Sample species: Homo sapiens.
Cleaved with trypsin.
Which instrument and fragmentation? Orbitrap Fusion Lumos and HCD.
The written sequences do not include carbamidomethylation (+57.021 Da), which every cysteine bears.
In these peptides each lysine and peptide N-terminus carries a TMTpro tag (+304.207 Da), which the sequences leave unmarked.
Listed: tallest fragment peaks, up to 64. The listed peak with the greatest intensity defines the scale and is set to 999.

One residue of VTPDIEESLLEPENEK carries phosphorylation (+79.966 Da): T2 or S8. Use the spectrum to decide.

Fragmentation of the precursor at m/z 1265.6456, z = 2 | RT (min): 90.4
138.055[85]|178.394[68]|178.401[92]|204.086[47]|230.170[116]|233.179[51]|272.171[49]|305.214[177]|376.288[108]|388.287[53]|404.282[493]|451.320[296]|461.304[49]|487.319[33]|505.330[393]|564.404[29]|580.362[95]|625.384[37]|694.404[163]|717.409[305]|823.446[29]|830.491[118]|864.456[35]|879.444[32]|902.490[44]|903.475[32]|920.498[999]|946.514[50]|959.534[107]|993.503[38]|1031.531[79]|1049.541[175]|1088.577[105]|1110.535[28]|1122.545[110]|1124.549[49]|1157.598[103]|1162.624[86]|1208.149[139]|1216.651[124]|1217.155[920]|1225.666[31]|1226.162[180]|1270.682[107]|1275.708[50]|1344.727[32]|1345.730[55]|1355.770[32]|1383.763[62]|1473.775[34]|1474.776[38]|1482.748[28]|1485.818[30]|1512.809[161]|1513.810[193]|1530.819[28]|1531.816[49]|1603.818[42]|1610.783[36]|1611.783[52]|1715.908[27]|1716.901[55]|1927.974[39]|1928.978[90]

The modification sits at S8, so the peptide is VTPDIEES[+79.9663]LLEPENEK. Take b2 at 505.330, b4 at 717.409 and b5 at 830.491: this evidence fits S8 and not T2.

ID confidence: 99%
Explained peaks:
305.214: cleaved tag
376.288: a1
404.282: b1
451.320: y1
487.319: b2-H2O
505.330: b2
580.362: y2
694.404: y3
717.409: b4
823.446: y4
830.491: b5
902.490: y5-H2O
903.475: y5-NH3
920.498: y5
959.534: b6
1031.531: y6-H2O
1049.541: y6
1088.577: b7
1157.598: b8-H3PO4
1162.624: y7
1216.651: precursor-H3PO4 2+
1270.682: b9-H3PO4
1275.708: y8
1344.727: y9-H3PO4
1383.763: b10-H3PO4
1473.775: y10-H3PO4
1474.776: y10-H3PO4 isotope
1512.809: b11-H3PO4
1513.810: b11-H3PO4 isotope
1610.783: b11
1611.783: b11 isotope
1715.908: y12-H3PO4
1716.901: y12-H3PO4 isotope
1927.974: y14-H3PO4